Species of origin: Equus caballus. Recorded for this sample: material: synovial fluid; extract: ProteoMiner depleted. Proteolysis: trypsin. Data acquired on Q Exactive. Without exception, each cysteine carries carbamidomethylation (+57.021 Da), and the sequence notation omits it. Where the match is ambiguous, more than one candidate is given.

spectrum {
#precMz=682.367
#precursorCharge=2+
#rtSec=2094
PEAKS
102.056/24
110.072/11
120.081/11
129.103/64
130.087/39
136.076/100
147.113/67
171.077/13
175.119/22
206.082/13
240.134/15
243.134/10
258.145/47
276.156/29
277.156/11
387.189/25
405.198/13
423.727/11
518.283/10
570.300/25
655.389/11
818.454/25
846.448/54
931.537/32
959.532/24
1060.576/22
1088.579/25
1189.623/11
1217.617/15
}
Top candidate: RAPSSALYLEEK
Assignment confidence: 90%
Other candidates: none in contention
Modified residues: none
Formula: C60H98N16O20
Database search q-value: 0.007
Species: Equus caballus
Neutral mass: 1362.719 Da
Order not fixed by the main ion series: R1-A6, L7-Y8
Annotated peaks: {"136.08": "imm. Y", "147.11": "y1", "129.10": "y1-H2O", "846.45": "b8", "258.15": "y2-H2O", "130.09": "y1-NH3", "931.54": "a9", "276.16": "y2", "387.19": "y3-H2O", "818.45": "a8", "570.30": "b6", "1088.58": "b10", "102.06": "imm. E", "959.53": "b9", "1060.58": "a10", "1217.62": "b11", "405.20": "y3", "277.16": "int LY", "423.73": "b8²⁺", "1189.62": "a11", "518.28": "y4", "243.13": "int LE"}